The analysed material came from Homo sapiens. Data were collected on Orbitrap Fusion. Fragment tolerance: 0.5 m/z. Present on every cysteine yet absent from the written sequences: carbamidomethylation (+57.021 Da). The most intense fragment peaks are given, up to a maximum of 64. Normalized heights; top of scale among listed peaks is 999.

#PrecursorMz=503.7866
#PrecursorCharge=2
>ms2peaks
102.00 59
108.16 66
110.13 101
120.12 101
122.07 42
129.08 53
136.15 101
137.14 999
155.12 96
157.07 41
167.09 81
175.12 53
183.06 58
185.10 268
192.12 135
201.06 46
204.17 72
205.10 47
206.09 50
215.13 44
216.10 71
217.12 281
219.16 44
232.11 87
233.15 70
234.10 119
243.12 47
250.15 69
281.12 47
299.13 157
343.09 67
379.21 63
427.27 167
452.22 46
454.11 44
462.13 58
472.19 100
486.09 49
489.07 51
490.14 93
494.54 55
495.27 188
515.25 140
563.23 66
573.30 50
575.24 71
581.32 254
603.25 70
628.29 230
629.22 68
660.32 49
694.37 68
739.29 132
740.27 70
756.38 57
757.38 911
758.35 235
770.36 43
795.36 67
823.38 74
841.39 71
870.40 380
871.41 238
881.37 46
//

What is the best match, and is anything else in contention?
K[Label:13C(6)15N(2)]LELSENR[Label:13C(6)15N(4)]
Confidence: 0.99

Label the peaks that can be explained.
185.10 y1, 299.13 y2, 515.25 y4, 628.29 y5, 757.38 y6, 870.40 y7, 250.15 b2, 379.21 b3, 167.09 y1-H2O, 281.12 y2-H2O, 739.29 y6-H2O, 232.11 b2-H2O, 629.22 y5 13C, 758.35 y6 13C, 871.41 y7 13C

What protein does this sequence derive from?
Acidic leucine-rich nuclear phosphoprotein 32 family member B (ANP32B, Q92688), residues 68 to 75.

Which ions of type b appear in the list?
b2 and b3.

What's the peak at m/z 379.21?
The peak at m/z 379.21 is assigned to b3, which represents the first 3 residues (KLE), charge 1+.

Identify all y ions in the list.
y1, y2, y4, y5, y6 and y7.